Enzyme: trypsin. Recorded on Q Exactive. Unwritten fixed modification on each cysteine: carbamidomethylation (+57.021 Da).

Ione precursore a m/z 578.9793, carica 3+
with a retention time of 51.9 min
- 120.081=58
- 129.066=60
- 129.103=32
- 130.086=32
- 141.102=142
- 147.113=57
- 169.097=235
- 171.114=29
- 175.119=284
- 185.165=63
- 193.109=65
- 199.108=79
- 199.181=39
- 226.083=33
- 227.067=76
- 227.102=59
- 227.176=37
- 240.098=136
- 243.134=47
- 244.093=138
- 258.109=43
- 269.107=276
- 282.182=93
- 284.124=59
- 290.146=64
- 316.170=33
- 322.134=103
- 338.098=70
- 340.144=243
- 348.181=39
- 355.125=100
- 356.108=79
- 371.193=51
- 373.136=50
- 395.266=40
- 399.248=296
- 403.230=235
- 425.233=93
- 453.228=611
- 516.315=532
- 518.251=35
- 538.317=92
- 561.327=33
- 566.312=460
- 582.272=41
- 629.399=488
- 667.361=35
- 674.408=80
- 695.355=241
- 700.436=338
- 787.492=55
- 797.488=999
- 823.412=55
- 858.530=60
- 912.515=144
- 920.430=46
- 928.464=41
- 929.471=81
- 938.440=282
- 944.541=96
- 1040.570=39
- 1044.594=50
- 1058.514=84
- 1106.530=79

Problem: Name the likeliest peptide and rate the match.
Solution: HMAIIEQDPAILLDR 0.99

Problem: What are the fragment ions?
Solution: internal PA-CO at 141.102; internal PA at 169.097; y1 at 175.119; internal II-CO at 199.181; internal II at 227.176; internal EQ-H2O at 240.098; internal IE at 243.134; internal QD at 244.093; internal EQ at 258.109; b2 at 269.107; internal PAI at 282.182; internal DPA at 284.124; y2 at 290.146; internal MAI at 316.170; b3-H2O at 322.134; b3 at 340.144; b6++ at 348.181; internal EQD-H2O at 355.125; internal EQD at 373.136; internal PAIL at 395.266; y7++ at 399.248; y3 at 403.230; a4 at 425.233; b4 at 453.228; y4 at 516.315; b9++ at 518.251; a5 at 538.317; b5 at 566.312; y5 at 629.399; a6 at 667.361; b6 at 695.355; y6 at 700.436; y7 at 797.488; b7 at 823.412; y8 at 912.515; b8-H2O at 920.430; b8 at 938.440; y9 at 1040.570; b10 at 1106.530
Further peaks fit a co-eluting peptide: LGEAILTAIEK (2+), giving y1 at 147.113; b2 at 171.114; b4 at 371.193; y5 at 561.327; y6 at 674.408; y7 at 787.492; y8 at 858.530; y10 at 1044.594